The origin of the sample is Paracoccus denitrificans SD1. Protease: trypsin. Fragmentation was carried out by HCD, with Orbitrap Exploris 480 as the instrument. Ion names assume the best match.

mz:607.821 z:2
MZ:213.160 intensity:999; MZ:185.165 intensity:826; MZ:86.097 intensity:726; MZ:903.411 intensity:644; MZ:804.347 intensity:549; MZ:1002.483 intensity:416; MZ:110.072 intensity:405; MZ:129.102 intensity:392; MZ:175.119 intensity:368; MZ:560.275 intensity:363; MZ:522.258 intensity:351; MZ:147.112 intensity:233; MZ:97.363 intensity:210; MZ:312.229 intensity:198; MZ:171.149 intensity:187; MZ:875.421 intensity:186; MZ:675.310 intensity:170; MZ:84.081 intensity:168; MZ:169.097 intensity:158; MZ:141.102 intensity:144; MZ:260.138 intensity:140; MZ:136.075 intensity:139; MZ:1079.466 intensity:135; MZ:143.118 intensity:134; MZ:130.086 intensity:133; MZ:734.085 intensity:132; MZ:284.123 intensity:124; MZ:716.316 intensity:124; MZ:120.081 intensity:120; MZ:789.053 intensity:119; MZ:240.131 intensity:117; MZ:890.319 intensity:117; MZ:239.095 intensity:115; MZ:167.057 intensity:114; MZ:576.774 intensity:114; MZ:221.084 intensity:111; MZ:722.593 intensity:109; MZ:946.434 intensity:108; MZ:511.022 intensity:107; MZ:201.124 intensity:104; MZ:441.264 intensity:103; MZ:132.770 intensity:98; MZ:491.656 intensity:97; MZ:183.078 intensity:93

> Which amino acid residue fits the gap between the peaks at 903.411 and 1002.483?
Observed difference: 99.072. Matching residue: valine (V). Residue mass: 99.068.

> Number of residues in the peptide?
Peptide length = 11 residues.

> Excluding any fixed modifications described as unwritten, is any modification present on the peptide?
No, none to report.

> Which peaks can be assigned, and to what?
y1 +R 175.119; y5 560.275; y6 +D 675.310; y7 +E 804.347; y8 +V 903.411; y9 +V 1002.483; b2 +VL 213.160; b3 +V 312.229; a2 185.165; imm(L/I) 86.097

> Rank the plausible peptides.
VLVVEDEGAQR
Certainty: 99%

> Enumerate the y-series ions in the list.
y1, y5, y6, y7, y8 and y9.

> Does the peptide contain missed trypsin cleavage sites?
There are none.

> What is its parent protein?
Phosphate regulon transcriptional regulatory protein PhoB (Pden_4325, A1BA45), residues 8 to 18.